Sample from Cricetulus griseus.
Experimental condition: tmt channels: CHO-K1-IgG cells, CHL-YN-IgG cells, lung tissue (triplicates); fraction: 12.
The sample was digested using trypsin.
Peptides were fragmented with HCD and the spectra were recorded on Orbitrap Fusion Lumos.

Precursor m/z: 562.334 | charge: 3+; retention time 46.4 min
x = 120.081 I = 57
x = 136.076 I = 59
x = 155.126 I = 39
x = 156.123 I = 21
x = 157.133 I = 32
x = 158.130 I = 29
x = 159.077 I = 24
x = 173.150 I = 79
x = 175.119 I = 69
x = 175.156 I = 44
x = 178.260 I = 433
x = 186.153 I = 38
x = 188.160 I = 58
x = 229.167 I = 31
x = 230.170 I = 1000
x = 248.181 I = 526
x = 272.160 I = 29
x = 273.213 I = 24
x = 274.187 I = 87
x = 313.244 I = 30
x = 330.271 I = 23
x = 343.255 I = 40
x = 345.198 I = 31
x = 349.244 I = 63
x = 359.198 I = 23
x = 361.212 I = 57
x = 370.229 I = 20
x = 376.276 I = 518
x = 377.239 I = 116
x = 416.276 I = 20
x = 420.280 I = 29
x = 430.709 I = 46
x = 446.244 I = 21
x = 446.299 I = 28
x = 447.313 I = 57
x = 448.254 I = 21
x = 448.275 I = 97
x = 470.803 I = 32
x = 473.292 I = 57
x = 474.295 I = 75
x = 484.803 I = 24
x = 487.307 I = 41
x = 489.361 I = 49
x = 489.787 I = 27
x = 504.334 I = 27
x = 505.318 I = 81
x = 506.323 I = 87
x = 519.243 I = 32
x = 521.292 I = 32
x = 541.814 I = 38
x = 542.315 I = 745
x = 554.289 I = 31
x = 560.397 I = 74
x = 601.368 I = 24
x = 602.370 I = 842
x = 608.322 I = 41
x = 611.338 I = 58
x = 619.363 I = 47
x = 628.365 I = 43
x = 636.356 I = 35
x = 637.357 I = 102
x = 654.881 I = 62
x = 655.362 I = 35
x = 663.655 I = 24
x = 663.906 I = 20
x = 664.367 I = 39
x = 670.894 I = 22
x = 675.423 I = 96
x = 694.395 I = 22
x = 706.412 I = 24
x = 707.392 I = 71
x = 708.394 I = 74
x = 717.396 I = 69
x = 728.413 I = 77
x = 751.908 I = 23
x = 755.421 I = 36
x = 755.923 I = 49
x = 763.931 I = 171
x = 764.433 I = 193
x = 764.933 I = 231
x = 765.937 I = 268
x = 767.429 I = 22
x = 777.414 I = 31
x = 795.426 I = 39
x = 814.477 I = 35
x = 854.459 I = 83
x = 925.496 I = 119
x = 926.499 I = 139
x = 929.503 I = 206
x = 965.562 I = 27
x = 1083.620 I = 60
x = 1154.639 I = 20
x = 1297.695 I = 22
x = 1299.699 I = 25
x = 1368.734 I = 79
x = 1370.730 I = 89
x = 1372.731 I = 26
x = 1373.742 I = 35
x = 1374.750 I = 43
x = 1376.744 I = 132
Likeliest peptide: (+229.16)-FAYK(+229.16)DPEK(+229.16), very strong, 99%
Modified residues: a TMT 6/10/11-plex tag on the N-terminus, a TMT 6/10/11-plex tag on K4 and a TMT 6/10/11-plex tag on K8
Elemental formula: C71[13C]12H128N13[15N]3O20
Bonds covered: 7 of 7
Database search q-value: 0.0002
Measured neutral mass: 1683.980 Da
Order taken from the database: none
Marked peaks: [(120.081, "immonium F"), (136.076, "immonium Y"), (230.170, "whole tag"), (349.244, "a1"), (376.276, "y1"), (377.239, "b1"), (420.280, "a2"), (448.275, "b2"), (484.803, "b4 2+"), (487.307, "y2-H2O"), (505.318, "y2"), (542.315, "b5 2+"), (602.370, "y3"), (611.338, "b3"), (619.363, "y6 2+"), (636.356, "int. YK(+229.16)D"), (654.881, "y7 2+"), (655.362, "b7 2+"), (707.392, "int. AYK(+229.16)D"), (717.396, "y4"), (1083.620, "b5")]